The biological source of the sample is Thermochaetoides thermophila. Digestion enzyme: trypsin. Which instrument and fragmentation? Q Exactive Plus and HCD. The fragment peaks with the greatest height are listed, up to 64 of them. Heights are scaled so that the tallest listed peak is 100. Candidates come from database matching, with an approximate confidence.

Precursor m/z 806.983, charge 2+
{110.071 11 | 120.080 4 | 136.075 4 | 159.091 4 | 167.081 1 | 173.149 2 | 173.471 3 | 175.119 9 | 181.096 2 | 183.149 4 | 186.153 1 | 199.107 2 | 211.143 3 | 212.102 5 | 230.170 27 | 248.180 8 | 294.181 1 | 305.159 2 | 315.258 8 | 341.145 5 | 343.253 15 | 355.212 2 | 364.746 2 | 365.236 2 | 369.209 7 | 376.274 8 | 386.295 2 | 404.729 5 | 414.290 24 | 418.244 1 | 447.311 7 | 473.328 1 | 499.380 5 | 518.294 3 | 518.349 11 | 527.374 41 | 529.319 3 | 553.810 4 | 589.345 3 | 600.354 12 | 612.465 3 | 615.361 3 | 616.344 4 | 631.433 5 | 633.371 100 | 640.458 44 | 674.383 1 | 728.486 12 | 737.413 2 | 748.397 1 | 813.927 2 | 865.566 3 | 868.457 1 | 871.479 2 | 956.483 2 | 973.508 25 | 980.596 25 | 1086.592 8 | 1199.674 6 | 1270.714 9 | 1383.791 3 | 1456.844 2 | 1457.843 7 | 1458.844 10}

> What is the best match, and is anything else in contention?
{"(tmt)-LAIIPQDPTLFR": 0.99}

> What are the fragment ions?
120.080: Imm-F | 175.119: y1 | 181.096: int(PT-H2O) | 183.149: int(IP-CO) | 199.107: int(PT) | 211.143: int(IP) | 230.170: cleaved tag | 305.159: y2-NH3 | 315.258: a1 | 341.145: int(PQD) | 343.253: b1 | 386.295: a2 | 414.290: b2 | 418.244: y3-NH3 | 499.380: a3 | 527.374: b3 | 612.465: a4 | 615.361: y5-H2O | 616.344: y5-NH3 | 633.371: y5 | 640.458: b4 | 748.397: y6 | 865.566: b6 | 956.483: y8-NH3 | 973.508: y8 | 980.596: b7 | 1086.592: y9 | 1199.674: y10 | 1270.714: y11

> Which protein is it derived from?
ATP-binding cassette transporter protein YOR1-like protein (CTHT_0062200, G0SE28, Chaetomium thermophilum), residues 1247 to 1258.

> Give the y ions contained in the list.
y1, y5, y6, y8, y9, y10 and y11.